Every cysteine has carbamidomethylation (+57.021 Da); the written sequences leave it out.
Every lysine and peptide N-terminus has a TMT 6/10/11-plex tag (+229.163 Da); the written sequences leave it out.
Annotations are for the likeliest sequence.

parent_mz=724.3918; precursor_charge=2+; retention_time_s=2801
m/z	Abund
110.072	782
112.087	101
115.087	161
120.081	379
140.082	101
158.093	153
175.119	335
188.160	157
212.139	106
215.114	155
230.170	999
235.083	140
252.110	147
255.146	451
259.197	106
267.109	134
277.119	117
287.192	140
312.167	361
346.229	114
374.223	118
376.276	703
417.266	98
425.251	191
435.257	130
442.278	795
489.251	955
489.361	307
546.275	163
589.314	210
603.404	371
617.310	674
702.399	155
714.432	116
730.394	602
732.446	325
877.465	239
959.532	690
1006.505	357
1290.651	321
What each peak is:
- y1 +R, 175.12
- y4 +LGP, 442.28
- y9, 959.53
- b1 +G, 287.19
- b2 +S, 374.22
- b3 +D, 489.25
- b4 +G, 546.28
- b5 +A, 617.31
- b6 +I, 730.39
- b7 +F, 877.47
- b8 +E, 1006.51
- y1-NH3, 158.09
- y2-NH3, 255.15
- y3-NH3, 312.17
- y4-NH3, 425.25
- a1, 259.20
- a2, 346.23
- a5, 589.31
- a6, 702.40
- int FE, 277.12
- imm R-NH3, 112.09
- imm F, 120.08
- intact tag, 230.17
Best hit: GSDGAIFELGPR (0.99)
Mass error: +1.4 ppm
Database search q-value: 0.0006
From protein: Protoporphyrinogen oxidase (Ppox, P51175)
Residues: 48-59
Taxon: Mus musculus
Order not fixed by the main ion series: L9-P11

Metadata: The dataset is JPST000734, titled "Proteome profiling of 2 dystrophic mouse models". The origin of the sample is Mus musculus. The sample: strain: C57BL/6 background; material: tibialis anterior muscle; health: mixed: healthy and Duchenne muscular dystrophy models; time: 80 weeks of age; multiplexed genotypes: wild type, mdx, mdx52 (3 mice each); fraction: IEF fraction 34. Cleaved with trypsin. Mass spectrometer: Q Exactive. Fragmentation method: HCD.